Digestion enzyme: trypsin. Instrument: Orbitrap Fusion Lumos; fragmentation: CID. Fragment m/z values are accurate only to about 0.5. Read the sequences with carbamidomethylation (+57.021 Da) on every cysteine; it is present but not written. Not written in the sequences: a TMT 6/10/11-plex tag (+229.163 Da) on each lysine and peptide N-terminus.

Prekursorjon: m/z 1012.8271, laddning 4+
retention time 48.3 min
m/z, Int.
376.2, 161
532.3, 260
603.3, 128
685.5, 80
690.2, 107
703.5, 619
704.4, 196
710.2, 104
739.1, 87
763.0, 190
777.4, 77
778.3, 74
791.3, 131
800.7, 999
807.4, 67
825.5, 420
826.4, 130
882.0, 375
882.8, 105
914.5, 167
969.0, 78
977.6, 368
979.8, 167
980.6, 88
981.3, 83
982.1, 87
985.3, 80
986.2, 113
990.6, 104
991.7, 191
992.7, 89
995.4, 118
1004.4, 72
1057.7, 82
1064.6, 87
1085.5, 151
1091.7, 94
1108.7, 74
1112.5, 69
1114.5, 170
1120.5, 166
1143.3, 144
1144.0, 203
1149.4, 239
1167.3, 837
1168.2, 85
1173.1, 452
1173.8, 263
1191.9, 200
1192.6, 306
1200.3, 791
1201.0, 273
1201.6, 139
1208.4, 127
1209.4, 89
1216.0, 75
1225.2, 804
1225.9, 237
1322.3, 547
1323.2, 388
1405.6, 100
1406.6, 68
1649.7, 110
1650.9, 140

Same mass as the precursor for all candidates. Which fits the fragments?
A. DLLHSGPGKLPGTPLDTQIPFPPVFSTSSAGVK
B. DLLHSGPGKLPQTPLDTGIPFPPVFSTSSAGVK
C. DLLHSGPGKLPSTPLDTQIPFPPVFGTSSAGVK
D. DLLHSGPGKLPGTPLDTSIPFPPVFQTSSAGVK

Which one? B, DLLHSGPGKLPQTPLDTGIPFPPVFSTSSAGVK.

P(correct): 99%
Peak annotations: 376.2 -> y1, 532.3 -> y3, 603.3 -> y4, 690.2 -> y5, 703.5 -> y12++, 710.2 -> b16+++, 739.1 -> b10++, 763.0 -> b18+++, 800.7 -> b19+++, 825.5 -> y14++, 882.0 -> b21+++ or y15++, 914.5 -> b22+++, 979.8 -> b24+++, 1057.7 -> b26+++, 1064.6 -> b16++, 1085.5 -> y28+++ or b27-H2O+++, 1091.7 -> b27+++, 1112.5 -> y9, 1120.5 -> b28+++, 1144.0 -> b18++, 1149.4 -> b29+++, 1173.1 -> b30+++, 1200.3 -> b19++, 1225.2 -> b32+++, 1322.3 -> b21++, 1405.6 -> y12, 1406.6 -> y12 M+1, 1649.7 -> y14, 1650.9 -> y14 M+1